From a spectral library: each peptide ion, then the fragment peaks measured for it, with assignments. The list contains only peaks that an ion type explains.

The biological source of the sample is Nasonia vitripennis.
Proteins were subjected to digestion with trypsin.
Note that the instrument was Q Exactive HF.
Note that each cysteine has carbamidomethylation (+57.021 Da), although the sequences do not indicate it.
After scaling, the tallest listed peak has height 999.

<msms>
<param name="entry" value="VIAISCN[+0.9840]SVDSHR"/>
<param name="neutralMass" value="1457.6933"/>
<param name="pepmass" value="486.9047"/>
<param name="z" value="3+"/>
<x>110.07 175.12 185.16 213.16 284.20 399.21 514.23 531.72 613.30 700.34 815.36 1062.43</x>
<i>107 321 999 405 129 252 218 209 152 253 355 258</i>
<ann>"H immonium" "y1" "a2" "b2" "b3" "y3" "y4" "y9++" "y5" "y6" "y7" "y9"</ann>
</msms>
Estimated probability: 98%